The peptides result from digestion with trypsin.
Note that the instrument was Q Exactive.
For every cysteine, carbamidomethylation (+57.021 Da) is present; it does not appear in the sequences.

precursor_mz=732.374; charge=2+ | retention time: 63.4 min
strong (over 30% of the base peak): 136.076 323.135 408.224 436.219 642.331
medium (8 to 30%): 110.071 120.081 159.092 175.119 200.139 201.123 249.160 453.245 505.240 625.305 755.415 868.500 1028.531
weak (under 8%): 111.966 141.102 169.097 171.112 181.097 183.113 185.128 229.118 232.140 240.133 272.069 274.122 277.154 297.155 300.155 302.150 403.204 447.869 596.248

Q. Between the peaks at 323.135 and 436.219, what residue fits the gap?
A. The peaks are 113.084 apart, matching leucine or isoleucine (L/I) with residue mass 113.084.

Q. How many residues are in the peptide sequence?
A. Number of residues: 13.

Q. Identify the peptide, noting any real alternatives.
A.
  [-17.0265]-QPNLCLLPAANNR - 99%

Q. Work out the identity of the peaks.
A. 175.119 = y1, 403.204 = y3, 642.331 = y6, 755.415 = y7, 868.500 = y8, 1028.531 = y9, 323.135 = b3, 436.219 = b4, 596.248 = b5, 625.305 = y6-NH3, 181.097 = a2, 408.224 = a4, 141.102 = int(PA-CO), 169.097 = int(PA), 240.133 = int(PAA), 274.122 = int(LC)

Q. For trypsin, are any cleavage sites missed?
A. None.

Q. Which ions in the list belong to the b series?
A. b3, b4 and b5.